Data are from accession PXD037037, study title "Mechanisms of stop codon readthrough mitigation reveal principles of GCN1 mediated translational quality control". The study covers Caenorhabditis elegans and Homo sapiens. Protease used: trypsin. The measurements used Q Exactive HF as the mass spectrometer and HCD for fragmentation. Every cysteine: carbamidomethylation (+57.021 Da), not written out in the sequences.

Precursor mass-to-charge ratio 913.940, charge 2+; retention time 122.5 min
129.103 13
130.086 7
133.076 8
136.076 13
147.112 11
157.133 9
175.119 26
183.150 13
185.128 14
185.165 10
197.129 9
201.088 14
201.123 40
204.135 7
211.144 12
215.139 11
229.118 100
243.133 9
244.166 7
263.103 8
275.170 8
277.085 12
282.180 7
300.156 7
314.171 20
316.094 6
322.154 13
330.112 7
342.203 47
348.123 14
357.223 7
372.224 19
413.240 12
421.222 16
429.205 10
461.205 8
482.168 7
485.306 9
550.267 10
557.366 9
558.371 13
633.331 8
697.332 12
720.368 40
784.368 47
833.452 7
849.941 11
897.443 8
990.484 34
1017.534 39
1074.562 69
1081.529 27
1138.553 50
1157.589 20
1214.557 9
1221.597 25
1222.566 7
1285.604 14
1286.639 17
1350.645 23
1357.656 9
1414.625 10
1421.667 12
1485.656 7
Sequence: VELAEM(ox)GPSISFEVM(ox)R
Est. probability: 99%
Molecular formula: C78H127N19O27S2
Share of listed intensity explained: 63%
Protein: Ribosome production factor 2 homolog (Y54E10A.10, Q9N3F0)
Location: 210-225
Species: Caenorhabditis elegans
Measured neutral mass: 1825.865 Da
Order not shown by the fragments: V1-E2, P8-S9
Ions assigned: 175.119 = y1 +R, 322.154 = y2 +M(ox), 421.222 = y3 +V, 550.267 = y4 +E, 697.332 = y5 +F, 784.368 = y6 +S, 897.443 = y7 +I, 1081.529 = y9 +PS, 1138.553 = y10 +G, 1285.604 = y11 +M(ox), 1414.625 = y12 +E, 1485.656 = y13 +A, 229.118 = b2 +VE, 342.203 = b3 +L, 413.240 = b4 +A, 357.223 = y3-CH4SO, 633.331 = y5-CH4SO, 720.368 = y6-CH4SO, 833.452 = y7-CH4SO, 1017.534 = y9-CH4SO, 1074.562 = y10-CH4SO, 1221.597 = y11-CH4SO, 1421.667 = y13-CH4SO, 201.123 = a2, 314.171 = int ELA, 330.112 = int AEM(ox)-H2O, 348.123 = int AEM(ox), 461.205 = int LAEM(ox)